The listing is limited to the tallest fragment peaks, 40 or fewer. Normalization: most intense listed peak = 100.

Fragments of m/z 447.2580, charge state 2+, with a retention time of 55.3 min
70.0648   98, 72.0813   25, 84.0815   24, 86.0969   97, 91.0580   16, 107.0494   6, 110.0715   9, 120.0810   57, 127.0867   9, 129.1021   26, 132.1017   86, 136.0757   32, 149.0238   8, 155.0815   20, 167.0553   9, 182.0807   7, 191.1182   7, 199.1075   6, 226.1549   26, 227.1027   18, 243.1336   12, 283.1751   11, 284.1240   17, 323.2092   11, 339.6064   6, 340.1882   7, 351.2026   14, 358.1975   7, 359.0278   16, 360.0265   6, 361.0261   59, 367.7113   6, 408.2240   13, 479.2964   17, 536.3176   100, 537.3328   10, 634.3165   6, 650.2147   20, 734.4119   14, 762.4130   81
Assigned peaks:
132.1017 y1+
358.1975 y3+
226.1549 b2+
283.1751 b3+
479.2964 b5+
536.3176 b6+
762.4130 b8+
243.1336 y2-H2O+
340.1882 y3-H2O+
127.0867 int PG-CO
155.0815 int PG
199.1075 int PE-CO
227.1027 int PE
284.1240 int GPE
351.2026 int PGPV
408.2240 int PGPVG
70.0648 imm. P
72.0813 imm. V
84.0815 imm. K-NH3
86.0969 imm. L/I
Call: KPGPVGPEL, probability 99%
Mods: none | Calculated monoisotopic mass: 892.5018 Da | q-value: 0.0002 | Protein: BAG family molecular chaperone regulator 3 (BAG3, O95817) | Measured neutral mass: 892.501 Da | Order not fixed by the main ion series: K1-P2, P4-V5, P7-E8

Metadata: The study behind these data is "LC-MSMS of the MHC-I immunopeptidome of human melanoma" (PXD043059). Organism(s): Homo sapiens. Sample conditions: extract: MHC class I immunoprecipitated peptides. Keep in mind that nobody digested this sample with a protease before measuring it. Acquired on orbitrap.